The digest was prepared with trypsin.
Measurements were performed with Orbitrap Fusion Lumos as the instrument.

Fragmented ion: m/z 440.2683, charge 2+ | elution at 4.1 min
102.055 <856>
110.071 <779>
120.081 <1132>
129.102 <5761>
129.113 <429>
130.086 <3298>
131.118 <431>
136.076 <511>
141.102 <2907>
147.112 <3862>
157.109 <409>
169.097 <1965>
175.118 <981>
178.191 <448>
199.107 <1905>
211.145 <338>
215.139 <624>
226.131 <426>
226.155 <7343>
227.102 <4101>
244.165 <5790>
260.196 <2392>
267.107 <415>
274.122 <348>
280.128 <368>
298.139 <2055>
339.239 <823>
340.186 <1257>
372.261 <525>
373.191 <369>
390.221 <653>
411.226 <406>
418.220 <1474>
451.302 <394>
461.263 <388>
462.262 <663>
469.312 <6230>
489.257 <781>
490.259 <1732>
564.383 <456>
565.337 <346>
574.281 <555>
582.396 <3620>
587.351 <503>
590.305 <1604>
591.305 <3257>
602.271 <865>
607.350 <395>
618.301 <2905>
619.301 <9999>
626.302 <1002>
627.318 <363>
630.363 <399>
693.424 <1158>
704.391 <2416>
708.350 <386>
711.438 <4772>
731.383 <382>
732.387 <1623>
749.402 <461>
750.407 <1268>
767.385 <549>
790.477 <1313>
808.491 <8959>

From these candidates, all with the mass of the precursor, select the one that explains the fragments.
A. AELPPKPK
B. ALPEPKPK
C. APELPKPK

Option C, APELPKPK.

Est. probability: 99%
Peak labels:
mz,ion
147.112,y1 +K
244.165,y2 +P
372.261,y3 +K
469.312,y4 +P
582.396,y5 +L
711.438,y6 +E
808.491,y7 +P
169.097,b2 +AP
298.139,b3 +E
411.226,b4 +L
129.102,y1-H2O
130.086,y1-NH3
226.155,y2-H2O
451.302,y4-H2O
693.424,y6-H2O
790.477,y7-H2O
280.128,b3-H2O
141.102,a2
199.107,internal PE-CO
211.145,internal LP
227.102,internal PE
339.239,internal LPK
340.186,internal PEL
565.337,internal PELPK
102.055,Imm-E